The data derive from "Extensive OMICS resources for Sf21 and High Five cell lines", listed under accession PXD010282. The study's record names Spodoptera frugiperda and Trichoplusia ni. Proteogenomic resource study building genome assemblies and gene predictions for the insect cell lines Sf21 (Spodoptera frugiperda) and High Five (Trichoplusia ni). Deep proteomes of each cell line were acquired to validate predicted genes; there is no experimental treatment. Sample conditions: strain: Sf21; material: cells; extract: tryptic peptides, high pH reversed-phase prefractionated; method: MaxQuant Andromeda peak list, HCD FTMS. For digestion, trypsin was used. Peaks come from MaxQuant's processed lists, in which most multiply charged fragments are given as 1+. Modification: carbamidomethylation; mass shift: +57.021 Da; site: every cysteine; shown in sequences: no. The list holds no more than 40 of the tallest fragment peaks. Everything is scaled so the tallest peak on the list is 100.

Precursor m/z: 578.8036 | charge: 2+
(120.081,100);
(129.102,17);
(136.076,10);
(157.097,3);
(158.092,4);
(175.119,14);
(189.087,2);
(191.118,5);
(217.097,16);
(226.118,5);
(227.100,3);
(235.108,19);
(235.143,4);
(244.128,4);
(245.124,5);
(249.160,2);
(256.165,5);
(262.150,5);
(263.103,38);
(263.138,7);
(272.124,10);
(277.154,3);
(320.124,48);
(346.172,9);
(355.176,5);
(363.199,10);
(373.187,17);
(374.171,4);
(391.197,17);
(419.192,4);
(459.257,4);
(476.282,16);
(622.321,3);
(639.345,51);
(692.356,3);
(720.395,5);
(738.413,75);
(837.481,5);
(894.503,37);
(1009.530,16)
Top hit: FDGVVYLTSR (confidence 0.99)
Error: +0.2 ppm | Matched intensity: 89% | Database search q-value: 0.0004 | Order taken from the database: none
Fragment matches: F immonium (120.081); y6 (738.413); y5 (639.345); b3 (320.124); b2 (263.103); y8 (894.503); a2 (235.108); internal-GV-CO (129.102); a4 (391.197); y4 (476.282); y9 (1009.530); y1 (175.119); internal-DGV (272.124); y3 (363.199); Y immonium (136.076); y3-NH3 (346.172); internal-VY (263.138); y7 (837.481); y2-NH3 (245.124); internal-GVV (256.165); y2 (262.150); internal-VY-CO (235.143); y4-NH3 (459.257); y1-NH3 (158.092); b4 (419.192); internal-YL (277.154); y5-NH3 (622.321); internal-GV (157.097); internal-YL-CO (249.160); internal-TS (189.087)